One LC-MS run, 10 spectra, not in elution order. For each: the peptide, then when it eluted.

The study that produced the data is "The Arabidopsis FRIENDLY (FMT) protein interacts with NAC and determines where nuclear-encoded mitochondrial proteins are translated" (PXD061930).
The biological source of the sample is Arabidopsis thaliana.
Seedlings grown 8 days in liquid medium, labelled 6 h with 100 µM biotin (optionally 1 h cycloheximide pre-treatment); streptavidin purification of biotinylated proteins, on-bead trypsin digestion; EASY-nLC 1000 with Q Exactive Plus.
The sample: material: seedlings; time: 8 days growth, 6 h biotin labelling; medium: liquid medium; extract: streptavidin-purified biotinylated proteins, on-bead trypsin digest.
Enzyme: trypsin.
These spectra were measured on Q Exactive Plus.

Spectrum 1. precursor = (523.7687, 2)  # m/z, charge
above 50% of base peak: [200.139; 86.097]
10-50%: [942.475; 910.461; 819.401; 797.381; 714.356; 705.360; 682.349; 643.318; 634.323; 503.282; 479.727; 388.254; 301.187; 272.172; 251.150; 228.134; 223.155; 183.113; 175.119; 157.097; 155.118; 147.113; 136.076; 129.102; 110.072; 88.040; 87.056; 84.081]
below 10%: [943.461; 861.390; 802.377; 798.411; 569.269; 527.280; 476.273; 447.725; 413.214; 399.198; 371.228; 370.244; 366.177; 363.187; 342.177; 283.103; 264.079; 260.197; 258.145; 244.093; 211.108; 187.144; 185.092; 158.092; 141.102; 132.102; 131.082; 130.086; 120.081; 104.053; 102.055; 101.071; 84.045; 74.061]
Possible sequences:
* NLNAMN[Deamidated]QLK	confident
Matched peaks: 84.045 -> Imm-Q-NH3, 84.081 -> Imm-K-NH3, 86.097 -> Imm-L/I, 87.056 -> a1, 101.071 -> Imm-Q, 104.053 -> Imm-M, 129.102 -> y1-H2O, 130.086 -> y1-NH3, 147.113 -> y1, 200.139 -> a2, 211.108 -> b2-NH3, 228.134 -> b2, 244.093 -> int. N[Deamidated]Q, 260.197 -> y2, 342.177 -> b3, 370.244 -> y3-H2O, 371.228 -> y3-NH3, 388.254 -> y3, 413.214 -> b4, 503.282 -> y4, 634.323 -> y5, 705.360 -> y6, 802.377 -> y7-NH3, 819.401 -> y7
Retention time: 57.6 min

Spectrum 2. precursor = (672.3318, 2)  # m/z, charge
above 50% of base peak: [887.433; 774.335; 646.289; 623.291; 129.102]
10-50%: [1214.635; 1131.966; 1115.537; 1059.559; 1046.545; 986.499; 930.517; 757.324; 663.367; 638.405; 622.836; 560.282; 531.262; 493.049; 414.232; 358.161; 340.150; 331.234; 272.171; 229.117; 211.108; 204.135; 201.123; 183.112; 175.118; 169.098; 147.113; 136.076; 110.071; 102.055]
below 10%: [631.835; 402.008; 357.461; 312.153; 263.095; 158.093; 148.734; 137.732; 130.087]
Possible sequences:
* EVEVLQN[Deamidated]GGNQR	confident
Matched peaks: 102.055 -> a1, 158.093 -> y1-NH3, 175.118 -> y1, 201.123 -> a2, 211.108 -> b2-H2O, 229.117 -> b2, 340.150 -> b3-H2O, 358.161 -> b3, 531.262 -> y5, 646.289 -> y6, 757.324 -> y7-NH3, 774.335 -> y7, 887.433 -> y8, 986.499 -> y9, 1115.537 -> y10
Retention time: 55.1 min

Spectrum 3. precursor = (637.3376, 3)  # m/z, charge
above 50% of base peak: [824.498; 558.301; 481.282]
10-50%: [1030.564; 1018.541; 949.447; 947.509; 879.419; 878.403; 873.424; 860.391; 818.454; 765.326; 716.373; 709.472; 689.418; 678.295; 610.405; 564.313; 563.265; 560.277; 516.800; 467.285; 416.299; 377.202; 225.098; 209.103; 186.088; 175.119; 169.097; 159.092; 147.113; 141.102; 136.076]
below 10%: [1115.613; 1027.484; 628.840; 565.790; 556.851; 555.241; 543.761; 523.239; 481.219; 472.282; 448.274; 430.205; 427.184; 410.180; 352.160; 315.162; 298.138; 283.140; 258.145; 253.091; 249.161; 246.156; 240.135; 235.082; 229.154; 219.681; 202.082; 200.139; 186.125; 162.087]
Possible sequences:
* LRQVIVDHALSN[Deamidated]GETEK	confident
Matched peaks: 147.113 -> y1, 249.161 -> b4(2+), 258.145 -> y2-H2O, 352.160 -> int. VDH, 377.202 -> y3, 481.282 -> b8(2+), 516.800 -> b9(2+), 543.761 -> y10(2+), 563.265 -> y5, 610.405 -> b5, 678.295 -> y6, 709.472 -> b6, 765.326 -> y7, 824.498 -> b7, 860.391 -> y8-H2O, 878.403 -> y8, 949.447 -> y9
Retention time: 65.7 min

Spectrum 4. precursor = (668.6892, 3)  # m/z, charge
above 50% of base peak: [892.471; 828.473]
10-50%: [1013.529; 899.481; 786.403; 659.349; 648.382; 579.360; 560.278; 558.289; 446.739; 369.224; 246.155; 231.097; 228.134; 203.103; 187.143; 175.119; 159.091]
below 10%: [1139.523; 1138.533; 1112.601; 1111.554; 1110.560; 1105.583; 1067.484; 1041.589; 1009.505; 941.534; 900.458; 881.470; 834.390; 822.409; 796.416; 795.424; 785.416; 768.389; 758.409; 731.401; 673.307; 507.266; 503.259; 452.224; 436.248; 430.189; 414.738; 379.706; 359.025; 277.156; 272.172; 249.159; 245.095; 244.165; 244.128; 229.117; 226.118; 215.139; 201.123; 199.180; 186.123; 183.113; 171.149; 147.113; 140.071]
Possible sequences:
* LDKN[Deamidated]GSGLINVPM[Oxidation]TFRPK	probable
Matched peaks: 147.113 -> y1, 201.123 -> a2, 229.117 -> b2, 244.165 -> y2, 414.738 -> y7-CH4SO(2+), 446.739 -> y7(2+), 507.266 -> b10(2+), 648.382 -> y5, 673.307 -> b7, 758.409 -> y14-NH3(2+), 768.389 -> b8-H2O, 786.403 -> b8, 795.424 -> y6, 828.473 -> y7-CH4SO, 881.470 -> b9-H2O, 892.471 -> y7, 899.481 -> b9, 1013.529 -> b10, 1041.589 -> y9-CH4SO, 1105.583 -> y9, 1112.601 -> b11
Retention time: 92.7 min

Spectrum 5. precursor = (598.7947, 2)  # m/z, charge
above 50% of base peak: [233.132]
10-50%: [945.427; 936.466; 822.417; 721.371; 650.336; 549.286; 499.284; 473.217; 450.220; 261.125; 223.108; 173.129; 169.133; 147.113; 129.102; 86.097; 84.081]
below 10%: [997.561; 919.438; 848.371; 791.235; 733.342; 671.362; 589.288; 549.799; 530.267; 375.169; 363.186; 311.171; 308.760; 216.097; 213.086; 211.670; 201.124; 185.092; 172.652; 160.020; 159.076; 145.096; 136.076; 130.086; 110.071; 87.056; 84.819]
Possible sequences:
* M[Oxidation]INTATVSSEK	confident
Matched peaks: 84.081 -> Imm-K-NH3, 86.097 -> Imm-L/I, 87.056 -> Imm-N, 129.102 -> y1-H2O, 130.086 -> y1-NH3, 147.113 -> y1, 173.129 -> int. TV-CO, 201.124 -> int. TV, 216.097 -> int. NT, 233.132 -> a2, 261.125 -> b2, 311.171 -> b3-CH4SO, 363.186 -> y3, 375.169 -> b3, 450.220 -> y4, 549.286 -> y5, 650.336 -> y6, 721.371 -> y7, 822.417 -> y8, 919.438 -> y9-NH3, 936.466 -> y9
Retention time: 39.5 min

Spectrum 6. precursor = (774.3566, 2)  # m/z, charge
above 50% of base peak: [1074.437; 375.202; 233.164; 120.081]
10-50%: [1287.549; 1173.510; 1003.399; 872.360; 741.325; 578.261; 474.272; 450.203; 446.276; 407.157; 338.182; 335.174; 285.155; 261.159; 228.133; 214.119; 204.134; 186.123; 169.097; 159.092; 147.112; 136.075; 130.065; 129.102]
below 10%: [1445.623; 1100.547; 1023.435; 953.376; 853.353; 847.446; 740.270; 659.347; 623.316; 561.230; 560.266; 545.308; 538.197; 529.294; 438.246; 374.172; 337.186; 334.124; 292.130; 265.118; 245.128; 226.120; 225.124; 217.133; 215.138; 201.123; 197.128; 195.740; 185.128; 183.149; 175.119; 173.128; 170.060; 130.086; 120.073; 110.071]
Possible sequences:
* FINVAMMYQDMGK	confident
Matched peaks: 120.081 -> Imm-F, 129.102 -> y1-H2O, 130.086 -> y1-NH3, 136.075 -> Imm-Y, 147.112 -> y1, 186.123 -> y2-H2O, 204.134 -> y2, 214.119 -> int. NV, 228.133 -> int. IN, 233.164 -> a2, 261.159 -> b2, 285.155 -> int. NVA, 292.130 -> int. YQ, 334.124 -> int. AMM, 335.174 -> y3, 375.202 -> b3, 407.157 -> int. YQD, 446.276 -> a4, 450.203 -> y4, 474.272 -> b4, 538.197 -> int. MYQD, 545.308 -> b5, 561.230 -> y5-NH3, 578.261 -> y5, 741.325 -> y6, 872.360 -> y7, 1003.399 -> y8, 1074.437 -> y9, 1173.510 -> y10, 1287.549 -> y11
Retention time: 128.2 min

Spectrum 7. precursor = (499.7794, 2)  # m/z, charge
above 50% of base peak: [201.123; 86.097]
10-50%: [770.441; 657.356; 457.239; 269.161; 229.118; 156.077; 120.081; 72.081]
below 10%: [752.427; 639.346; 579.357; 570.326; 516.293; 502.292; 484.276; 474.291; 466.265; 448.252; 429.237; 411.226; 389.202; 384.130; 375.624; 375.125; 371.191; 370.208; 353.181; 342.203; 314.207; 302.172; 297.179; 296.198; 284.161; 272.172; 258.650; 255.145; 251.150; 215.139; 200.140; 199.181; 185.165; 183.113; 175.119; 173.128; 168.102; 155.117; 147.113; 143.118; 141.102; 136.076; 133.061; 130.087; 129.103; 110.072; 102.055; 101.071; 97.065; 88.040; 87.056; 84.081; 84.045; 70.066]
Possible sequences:
* DLLSLSTLH	confident
Matched peaks: 86.097 -> Imm-L/I, 88.040 -> a1, 110.072 -> Imm-H, 156.077 -> y1, 201.123 -> a2, 215.139 -> int. TL, 229.118 -> b2, 251.150 -> y2-H2O, 269.161 -> y2, 284.161 -> int. LST-H2O, 302.172 -> int. LST, 314.207 -> a3, 342.203 -> b3, 370.208 -> y3, 389.202 -> int. SLST, 411.226 -> b4-H2O, 429.237 -> b4, 457.239 -> y4, 570.326 -> y5, 639.346 -> y6-H2O, 657.356 -> y6, 752.427 -> y7-H2O, 770.441 -> y7
Retention time: 116.9 min

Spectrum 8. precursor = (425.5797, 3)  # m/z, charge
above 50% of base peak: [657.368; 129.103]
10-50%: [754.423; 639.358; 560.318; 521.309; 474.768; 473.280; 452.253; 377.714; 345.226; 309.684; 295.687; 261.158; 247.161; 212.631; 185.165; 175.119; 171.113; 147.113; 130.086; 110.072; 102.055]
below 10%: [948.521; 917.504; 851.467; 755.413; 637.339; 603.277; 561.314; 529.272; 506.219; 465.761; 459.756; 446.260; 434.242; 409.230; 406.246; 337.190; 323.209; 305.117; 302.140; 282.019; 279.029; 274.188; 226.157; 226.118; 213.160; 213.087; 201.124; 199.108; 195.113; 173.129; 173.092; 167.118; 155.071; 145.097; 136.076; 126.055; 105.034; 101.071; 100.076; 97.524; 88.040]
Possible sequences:
* PTKPPPPSQAVR	confident
Matched peaks: 101.071 -> Imm-Q, 167.118 -> int. PP-CO, 171.113 -> a2, 175.119 -> y1, 195.113 -> int. PP, 199.108 -> b2, 212.631 -> b4(2+), 226.157 -> int. KP, 261.158 -> b5(2+), 274.188 -> y2, 309.684 -> b6(2+), 323.209 -> int. KPP, 345.226 -> y3, 377.714 -> y7(2+), 406.246 -> b4-H2O, 465.761 -> b9(2+), 473.280 -> y4, 474.768 -> y9(2+), 521.309 -> b5, 560.318 -> y5, 639.358 -> y6-H2O, 657.368 -> y6, 754.423 -> y7, 851.467 -> y8, 948.521 -> y9
Retention time: 31.3 min

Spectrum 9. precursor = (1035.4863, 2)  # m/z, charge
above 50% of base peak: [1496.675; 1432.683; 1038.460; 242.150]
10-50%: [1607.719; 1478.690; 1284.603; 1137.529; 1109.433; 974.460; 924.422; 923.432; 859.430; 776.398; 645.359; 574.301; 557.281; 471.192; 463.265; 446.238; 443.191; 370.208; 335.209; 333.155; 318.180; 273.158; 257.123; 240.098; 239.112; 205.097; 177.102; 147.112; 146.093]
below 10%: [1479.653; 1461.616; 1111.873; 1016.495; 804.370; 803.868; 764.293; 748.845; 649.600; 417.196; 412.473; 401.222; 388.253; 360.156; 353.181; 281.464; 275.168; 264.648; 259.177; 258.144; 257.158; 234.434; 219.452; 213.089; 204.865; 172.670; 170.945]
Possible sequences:
* GFLQQPDFVN[Deamidated]M[Oxidation]MQEIQK	probable
* GFLQQPDFVN[Deamidated]MM[Oxidation]QEIQK	unlikely
Matched peaks for the leading candidate: 147.112 -> y1, 177.102 -> a2, 205.097 -> b2, 213.089 -> int. PD, 242.150 -> int. LQ, 257.123 -> int. QQ, 258.144 -> y2-NH3, 275.168 -> y2, 318.180 -> b3, 360.156 -> int. PDF, 370.208 -> int. LQQ, 388.253 -> y3, 446.238 -> b4, 557.281 -> b5-NH3, 574.301 -> b5, 645.359 -> y5, 748.845 -> y12(2+), 776.398 -> y6, 803.868 -> y13-H2O(2+), 804.370 -> y13-NH3(2+), 859.430 -> y7-CH4SO, 923.432 -> y7, 924.422 -> y15-H2O(2+), 974.460 -> y8-CH4SO, 1038.460 -> y8, 1137.529 -> y9, 1284.603 -> y10, 1432.683 -> y12-CH4SO, 1478.690 -> y12-H2O, 1479.653 -> y12-NH3, 1496.675 -> y12, 1607.719 -> y13-NH3
Retention time: 119.5 min

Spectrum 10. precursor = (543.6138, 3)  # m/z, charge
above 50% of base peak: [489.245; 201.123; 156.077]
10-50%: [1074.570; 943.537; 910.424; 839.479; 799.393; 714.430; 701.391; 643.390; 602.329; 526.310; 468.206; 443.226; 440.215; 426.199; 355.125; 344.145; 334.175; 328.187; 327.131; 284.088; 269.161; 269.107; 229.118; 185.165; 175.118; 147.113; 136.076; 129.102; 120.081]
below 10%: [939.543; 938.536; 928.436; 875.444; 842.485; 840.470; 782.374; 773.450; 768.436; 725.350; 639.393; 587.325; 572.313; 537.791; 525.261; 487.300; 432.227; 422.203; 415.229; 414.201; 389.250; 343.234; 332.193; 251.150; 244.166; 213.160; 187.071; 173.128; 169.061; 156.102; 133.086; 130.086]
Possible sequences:
* EGDAIKEGQVIGYLH	confident
Matched peaks: 136.076 -> Imm-Y, 156.077 -> y1, 169.061 -> b2-H2O, 187.071 -> b2, 251.150 -> y2-H2O, 269.161 -> y2, 284.088 -> b3-H2O, 334.175 -> int. IGY, 355.125 -> b4-H2O, 415.229 -> y7(2+), 432.227 -> y3, 443.226 -> int. KEGQ, 468.206 -> b5-H2O, 489.245 -> y4, 572.313 -> y10(2+), 602.329 -> y5, 701.391 -> y6, 725.350 -> b7-H2O, 782.374 -> b8-H2O, 910.424 -> b9-H2O, 928.436 -> b9
Retention time: 92.0 min